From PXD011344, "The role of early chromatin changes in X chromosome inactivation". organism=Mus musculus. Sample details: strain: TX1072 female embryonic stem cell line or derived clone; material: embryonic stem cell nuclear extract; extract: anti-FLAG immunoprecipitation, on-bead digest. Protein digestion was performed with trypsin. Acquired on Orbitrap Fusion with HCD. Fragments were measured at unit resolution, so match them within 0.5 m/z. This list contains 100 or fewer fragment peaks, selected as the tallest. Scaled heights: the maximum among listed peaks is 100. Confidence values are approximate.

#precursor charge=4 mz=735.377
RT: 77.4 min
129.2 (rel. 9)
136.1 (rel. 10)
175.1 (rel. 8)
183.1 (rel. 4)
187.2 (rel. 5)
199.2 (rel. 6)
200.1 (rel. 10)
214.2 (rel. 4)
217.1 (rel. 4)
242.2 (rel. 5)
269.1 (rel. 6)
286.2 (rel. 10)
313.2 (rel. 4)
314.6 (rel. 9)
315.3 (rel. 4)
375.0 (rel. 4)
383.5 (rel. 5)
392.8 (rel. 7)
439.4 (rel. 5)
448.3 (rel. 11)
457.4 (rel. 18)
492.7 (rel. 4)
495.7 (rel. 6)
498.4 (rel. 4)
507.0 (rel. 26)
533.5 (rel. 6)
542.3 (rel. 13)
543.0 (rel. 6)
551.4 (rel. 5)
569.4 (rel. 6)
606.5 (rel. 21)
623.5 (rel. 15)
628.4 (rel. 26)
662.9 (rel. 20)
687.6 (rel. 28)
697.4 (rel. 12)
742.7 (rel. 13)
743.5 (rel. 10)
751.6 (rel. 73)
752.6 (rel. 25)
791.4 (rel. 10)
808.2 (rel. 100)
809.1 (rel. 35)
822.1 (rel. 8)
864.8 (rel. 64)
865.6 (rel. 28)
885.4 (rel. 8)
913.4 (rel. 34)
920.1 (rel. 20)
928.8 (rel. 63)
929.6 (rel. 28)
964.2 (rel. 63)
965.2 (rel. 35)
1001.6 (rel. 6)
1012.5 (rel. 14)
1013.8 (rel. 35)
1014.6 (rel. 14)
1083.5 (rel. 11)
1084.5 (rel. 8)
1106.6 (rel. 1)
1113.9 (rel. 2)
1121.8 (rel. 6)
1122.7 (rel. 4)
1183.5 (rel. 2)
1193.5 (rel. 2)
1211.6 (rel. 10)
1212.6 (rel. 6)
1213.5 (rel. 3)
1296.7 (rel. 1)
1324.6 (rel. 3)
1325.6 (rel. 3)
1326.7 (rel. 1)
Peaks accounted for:
m/z 175.1: y1 +R
m/z 623.5: y9^2
m/z 687.6: y10^2 +Q
m/z 751.6: y11^2 +Q
m/z 808.2: y12^2 +I
m/z 864.8: y13^2 +L
m/z 928.8: y14^2 +Q
m/z 964.2: y15^2 +A
m/z 1013.8: y16^2 +V
m/z 1121.8: y18^2 +SE
m/z 286.2: b2 +ER
m/z 569.4: b5 +PGE
m/z 697.4: b6 +Q
m/z 392.8: b7^2 +S
m/z 913.4: b8 +E
m/z 457.4: b8^2
m/z 1012.5: b9 +V
m/z 507.0: b9^2
m/z 1083.5: b10 +A
m/z 542.3: b10^2
m/z 1211.6: b11 +Q
m/z 606.5: b11^2
m/z 1324.6: b12 +L
m/z 662.9: b12^2
m/z 628.4: y4-NH3
m/z 269.1: b2-NH3
m/z 551.4: b5-H2O
m/z 1193.5: b11-H2O
m/z 1084.5: b10+i
m/z 1212.6: b11+i
Candidate: ERPGEQSEVAQLIQQTLEQERWQR
Chance of being right: 99%
Modifications: none; Intensity explained: 65%; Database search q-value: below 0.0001; Organism: Mus musculus; Stretches of unproven order: E1-R2, P3-E5, T16-Q23